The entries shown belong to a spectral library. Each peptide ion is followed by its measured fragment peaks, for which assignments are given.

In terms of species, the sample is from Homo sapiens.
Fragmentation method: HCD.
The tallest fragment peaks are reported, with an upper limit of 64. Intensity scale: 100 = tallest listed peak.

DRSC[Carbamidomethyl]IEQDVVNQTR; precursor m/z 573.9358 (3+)
110.071 2
129.066 3
129.102 2
130.050 2
155.082 3
171.149 3
173.093 7
175.119 11 y1
187.108 6 DV-CO internal
199.181 6
201.088 5
215.103 2 DV internal
226.083 4
227.066 5
240.098 9 EQ-H2O internal
243.109 2 NQ internal
244.094 12 QD internal
258.109 3 EQ internal
259.140 2 y2-NH3
276.167 9 y2
290.147 6
302.639 2
309.173 4 y5(2+)
338.099 6
355.125 8 EQD-H2O internal
356.107 5
367.160 2
373.137 3 EQD internal
381.158 6
387.200 3 y3-NH3
404.226 10 y3
445.190 3
460.756 3
471.244 5 y8-H2O(2+)
484.215 2
491.186 3
493.695 2
494.192 3 b8-NH3(2+)
501.241 8 y4-NH3
502.162 3
502.701 8
518.270 66 y4
519.182 23
521.175 3
528.170 4
529.238 5
600.314 6 y5-NH3
604.270 17
606.815 3
617.338 100 y5
628.306 3
632.266 56
716.406 25 y6
733.312 6
761.309 44
814.409 2 y7-NH3
831.433 32 y7
889.367 7
942.473 5 y8-NH3
959.494 6 y8
986.386 2
987.372 6
1004.395 46
1103.465 7
Chance of being right: 90%

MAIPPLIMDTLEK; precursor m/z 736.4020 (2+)
110.072 1
120.081 2
129.103 3 y1-H2O
130.086 1 y1-NH3
136.076 1
147.113 3 y1
173.128 1
175.090 9 a2
183.150 2 IP-CO internal
203.085 14 b2
211.145 3 IP internal
234.732 2
238.834 2
258.145 2 y2-H2O
274.290 2
307.483 2
308.195 2 IPP internal
316.169 4 b3
421.282 3 IPPL internal
490.283 3 y4
530.294 12 y9(2+)
578.819 100 y10(2+)
667.344 3
750.044 2
849.436 2 y7
962.529 6 y8
1010.521 7
1059.569 15 y9
1138.590 3
1156.629 24 y10
Chance of being right: 99%

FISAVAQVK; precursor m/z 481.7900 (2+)
120.082 76 Imm-F
129.104 12 y1-H2O
130.088 3 y1-NH3
136.077 3
142.124 2
147.114 6 y1
159.078 4 SA internal
171.114 3 AV internal
175.120 7
187.146 2
200.105 8 AQ internal
201.125 2 IS internal
210.081 2
210.126 2
213.125 5
215.141 2
221.130 20
232.064 18
233.167 100 a2
246.184 9 y2
249.125 2
258.147 14 SAV internal
261.162 13 b2
266.039 2
293.706 2
299.174 9 VAQ internal
306.148 3
311.175 5
329.185 9 SAVA internal
329.222 2
333.006 2
345.228 3
346.210 2
356.233 5 y3-H2O
357.215 8 y3-NH3
357.737 5
367.840 2
369.184 2
371.799 6
374.243 3 y3
382.944 2
385.847 4
389.810 15
401.218 2 b4-H2O
407.821 26
417.937 3
425.831 13
431.273 3
439.235 5
443.844 2
445.281 17 y4
445.799 11
457.247 10
458.312 9
463.812 34
538.305 4
539.289 2
544.348 13 y5
556.312 5
586.409 5
615.392 9 y6
702.421 84 y7
714.468 18
815.512 2 y8
Chance of being right: 99%